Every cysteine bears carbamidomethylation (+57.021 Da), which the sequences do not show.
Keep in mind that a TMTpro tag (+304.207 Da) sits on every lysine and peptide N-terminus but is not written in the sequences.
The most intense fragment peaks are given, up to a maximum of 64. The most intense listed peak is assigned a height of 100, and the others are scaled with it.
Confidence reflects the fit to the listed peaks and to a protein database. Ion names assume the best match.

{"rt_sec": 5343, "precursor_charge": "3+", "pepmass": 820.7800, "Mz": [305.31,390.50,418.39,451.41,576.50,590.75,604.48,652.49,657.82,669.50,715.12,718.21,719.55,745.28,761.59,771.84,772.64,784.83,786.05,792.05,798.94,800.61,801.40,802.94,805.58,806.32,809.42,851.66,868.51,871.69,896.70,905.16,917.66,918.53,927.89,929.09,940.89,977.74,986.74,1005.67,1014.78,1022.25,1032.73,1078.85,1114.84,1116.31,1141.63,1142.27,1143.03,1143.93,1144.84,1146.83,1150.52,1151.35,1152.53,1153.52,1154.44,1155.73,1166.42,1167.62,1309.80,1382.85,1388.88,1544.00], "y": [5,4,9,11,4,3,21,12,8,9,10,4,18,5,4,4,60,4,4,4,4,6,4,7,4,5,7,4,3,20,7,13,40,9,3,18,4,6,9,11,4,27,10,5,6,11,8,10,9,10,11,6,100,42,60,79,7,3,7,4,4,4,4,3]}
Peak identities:
y1: 451.41
y2: 669.50
y4: 917.66
y5: 1032.73
y7: 1309.80
y8++: 871.69
y9++: 929.09
y10++: 986.74
y11++: 1022.25
b1: 418.39
b3: 604.48
b4: 719.55
b7++: 715.12
b8: 1544.00
b8++: 772.64
b10++: 896.70
b11++: 1005.67
y2-NH3: 652.49
y10-H2O++: 977.74
a1: 390.50
y4 13C: 918.53
Matches:
* IADDKYNDTFW[+31.9898]K	strong, 90%
PTMs: dioxidation on W11; Calculated mass: 2459.3154 Da; Precursor error: +1.1 ppm; Intensity explained: 39%; From protein: Endoplasmin (HSP90B1, P14625); Position in protein: 475-486; Residues whose order the peaks leave open: Y6-N7, T9-F10

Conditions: Organism(s): Homo sapiens. Sample conditions: strain: HEK293T; material: cell lysate, soluble fraction after heating; treatment: thermal gradient 42-62 °C (PISA). Proteins were cut into peptides with trypsin. The peptide ions were fragmented by CID; the mass spectrometer was Orbitrap Eclipse. MS2 resolution: low (0.5 m/z tolerance).